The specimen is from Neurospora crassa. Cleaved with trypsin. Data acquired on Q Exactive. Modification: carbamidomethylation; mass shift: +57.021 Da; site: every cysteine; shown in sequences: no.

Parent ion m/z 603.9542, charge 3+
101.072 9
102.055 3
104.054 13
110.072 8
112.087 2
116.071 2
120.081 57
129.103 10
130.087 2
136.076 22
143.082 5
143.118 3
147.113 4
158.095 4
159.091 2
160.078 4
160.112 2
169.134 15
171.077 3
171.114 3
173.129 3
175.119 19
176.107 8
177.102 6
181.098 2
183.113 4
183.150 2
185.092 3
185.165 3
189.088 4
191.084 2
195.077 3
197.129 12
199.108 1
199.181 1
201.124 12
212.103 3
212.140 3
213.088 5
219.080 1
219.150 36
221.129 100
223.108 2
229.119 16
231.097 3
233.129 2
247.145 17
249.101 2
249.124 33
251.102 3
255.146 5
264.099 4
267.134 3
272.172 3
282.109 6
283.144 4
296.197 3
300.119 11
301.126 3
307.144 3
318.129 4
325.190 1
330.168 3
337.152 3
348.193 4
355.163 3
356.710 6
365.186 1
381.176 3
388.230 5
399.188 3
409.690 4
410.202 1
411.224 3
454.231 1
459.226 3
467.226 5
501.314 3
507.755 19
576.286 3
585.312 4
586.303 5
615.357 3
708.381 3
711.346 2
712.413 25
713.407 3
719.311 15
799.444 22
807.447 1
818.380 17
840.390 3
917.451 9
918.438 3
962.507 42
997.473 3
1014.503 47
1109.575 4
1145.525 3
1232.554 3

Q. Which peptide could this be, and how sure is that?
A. TFVETSMPVVDHYER (99%)

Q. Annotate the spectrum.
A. {"a2+": 221.129, "imm. F": 120.081, "y8+": 1014.503, "internal FV-CO": 219.150, "b2+": 249.124, "imm. Y": 136.076, "y8++": 507.755, "y1+": 175.119, "internal FV": 247.145, "y6+": 818.380, "internal VE": 229.119, "internal PV-CO": 169.134, "y5+": 719.311, "imm. M": 104.054, "internal PV": 197.129, "internal VE-CO": 201.124, "internal ETS-H2O": 300.119, "y7+": 917.451, "imm. H": 110.072, "internal ET-H2O": 213.088, "y3+": 467.226, "internal TS": 189.088, "internal ETS": 318.129, "y1-NH3+": 158.095, "y6++": 409.690, "b3+": 348.193, "internal TS-H2O": 171.077, "y8-NH3+": 997.473, "internal VET": 330.168, "imm. E": 102.055, "y7++": 459.226, "internal ET": 231.097, "internal PVV": 296.197, "internal PVVD": 411.224, "imm. R-NH3": 112.087, "internal PVVDHY": 711.346, "internal SM-CO": 191.084, "internal SM": 219.080}

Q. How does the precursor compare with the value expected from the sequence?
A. Computed m/z 603.9541, giving +0.2 ppm error.

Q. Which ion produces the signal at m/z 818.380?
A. The ion y6+ accounts for m/z 818.380: the last 6 residues (VDHYER), charge 1+.